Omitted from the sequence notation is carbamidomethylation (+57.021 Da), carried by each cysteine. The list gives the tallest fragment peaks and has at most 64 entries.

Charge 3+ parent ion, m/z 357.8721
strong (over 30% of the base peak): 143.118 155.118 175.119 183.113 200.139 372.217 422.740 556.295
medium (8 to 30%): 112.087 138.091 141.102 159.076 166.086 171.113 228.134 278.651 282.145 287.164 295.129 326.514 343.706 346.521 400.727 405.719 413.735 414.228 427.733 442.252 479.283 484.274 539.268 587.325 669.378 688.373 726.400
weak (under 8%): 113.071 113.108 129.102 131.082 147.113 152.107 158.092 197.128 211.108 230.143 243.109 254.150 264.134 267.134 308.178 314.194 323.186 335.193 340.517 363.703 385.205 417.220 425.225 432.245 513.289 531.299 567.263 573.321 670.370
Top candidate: NLTGLNQRR, 0.99
Theoretical neutral mass: 1070.5945 Da
Cleavages seen: 7 of 8
Protein: Ubiquinone biosynthesis protein COQ9, mitochondrial (Coq9, Q8K1Z0)
Protein positions: 305-313
Taxon: Mus musculus
Observed mass: 1070.594 Da
Marked peaks:
- 175.119: y1
- 230.143: y3++
- 573.321: y4
- 287.164: y4++
- 343.706: y5++
- 372.217: y6++
- 422.740: y7++
- 479.283: y8++
- 228.134: b2
- 158.092: y1-NH3
- 314.194: y2-NH3
- 442.252: y3-NH3
- 556.295: y4-NH3
- 278.651: y4-NH3++
- 669.378: y5-NH3
- 335.193: y5-NH3++
- 726.400: y6-NH3
- 363.703: y6-NH3++
- 413.735: y7-H2O++
- 414.228: y7-NH3++
- 211.108: b2-NH3
- 200.139: a2
- 131.082: internal TG-CO
- 143.118: internal GL-CO
- 159.076: internal TG
- 171.113: internal GL
- 243.109: internal NQ
- 112.087: immonium R-NH3

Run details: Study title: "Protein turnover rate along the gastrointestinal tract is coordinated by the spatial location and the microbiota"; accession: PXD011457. The sample originates from Mus musculus. Sample details: fraction: SAX fraction pH 11. Digestion protease: trypsin. Precursor fragmentation: HCD.